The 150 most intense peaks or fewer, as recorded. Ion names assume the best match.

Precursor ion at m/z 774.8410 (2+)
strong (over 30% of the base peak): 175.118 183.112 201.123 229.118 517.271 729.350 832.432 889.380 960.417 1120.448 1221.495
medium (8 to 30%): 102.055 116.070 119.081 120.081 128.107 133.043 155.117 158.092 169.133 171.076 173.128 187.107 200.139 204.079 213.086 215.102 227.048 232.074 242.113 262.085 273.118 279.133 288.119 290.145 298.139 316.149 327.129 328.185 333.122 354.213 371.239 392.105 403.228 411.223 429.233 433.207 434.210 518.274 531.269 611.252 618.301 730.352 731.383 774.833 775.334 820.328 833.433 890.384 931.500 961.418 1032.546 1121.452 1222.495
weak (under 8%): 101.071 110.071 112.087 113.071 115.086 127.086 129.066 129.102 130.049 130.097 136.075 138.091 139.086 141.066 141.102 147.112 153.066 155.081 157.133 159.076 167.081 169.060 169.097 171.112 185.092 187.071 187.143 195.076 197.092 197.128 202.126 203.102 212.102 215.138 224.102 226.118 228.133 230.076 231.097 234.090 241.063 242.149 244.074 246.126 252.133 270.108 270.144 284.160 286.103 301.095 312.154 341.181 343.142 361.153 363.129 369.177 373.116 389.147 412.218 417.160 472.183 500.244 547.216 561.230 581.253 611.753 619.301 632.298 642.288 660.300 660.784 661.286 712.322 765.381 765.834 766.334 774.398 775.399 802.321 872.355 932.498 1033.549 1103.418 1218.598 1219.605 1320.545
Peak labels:
175.118,y1+
290.145,y2+
403.228,y3+
517.271,y4+
632.298,y5+
729.350,y6+
889.380,y7+
960.417,y8+
1120.448,y9+
1221.495,y10+
611.252,y10++
660.784,y11++
229.118,b2+
328.185,b3+
429.233,b4+
660.300,b6+
820.328,b7+
158.092,y1-NH3+
273.118,y2-NH3+
500.244,y4-NH3+
712.322,y6-NH3+
872.355,y7-NH3+
1103.418,y9-NH3+
411.223,b4-H2O+
642.288,b6-H2O+
802.321,b7-H2O+
201.123,a2+
765.834,prec-H2O++
766.334,prec-NH3++
185.092,int. PD-CO
187.107,int. DV-CO
200.139,int. NI-CO
204.079,int. C[+57.0215]A-CO
213.086,int. PD
215.102,int. DV
228.133,int. NI
230.076,int. DN
232.074,int. C[+57.0215]A
234.090,int. TC[+57.0215]-CO
244.074,int. TC[+57.0215]-H2O
262.085,int. TC[+57.0215]
298.139,int. DVT-H2O
316.149,int. DVT
327.129,int. PDN
333.122,int. TC[+57.0215]A
343.142,int. VTC[+57.0215]-H2O
361.153,int. VTC[+57.0215]
373.116,int. C[+57.0215]PD
392.105,int. C[+57.0215]AC[+57.0215]
112.087,immonium R-NH3
133.043,immonium C(cam)
202.126,a2+ isotope
518.274,y4+ isotope
611.753,y10++ isotope
661.286,y11++ isotope
730.352,y6+ isotope
890.384,y7+ isotope
961.418,y8+ isotope
1121.452,y9+ isotope
1222.495,y10+ isotope
Match: IDVTC[+57.0215]AC[+57.0215]PDNIDR
Confidence: almost certain
Modified residues: carbamidomethylation on C5 and carbamidomethylation on C7
Precursor mass error: -2.2 ppm
Intensity explained: 60%
Backbone bonds with an ion: 11 of 12

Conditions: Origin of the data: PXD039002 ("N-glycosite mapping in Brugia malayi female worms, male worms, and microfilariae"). The analysed material came from Brugia malayi. The study maps N-linked glycosylation sites across the proteome of the filarial parasite Brugia malayi at three host stages: adult female worms, adult male worms and microfilariae. Tryptic peptides were deglycosylated with PNGase F in 18O water, either without enrichment (total) or after Fbs1-GYR enrichment of N-glycopeptides. Each stage sample was a pooled lysate analysed in technical triplicate. Experimental condition: material: microfilariae; time: microfilariae; treatment: PNGase F deglycosylation in 18O water; extract: total tryptic peptides (no enrichment). The digestion used trypsin. How were the spectra acquired? On Q Exactive, using HCD.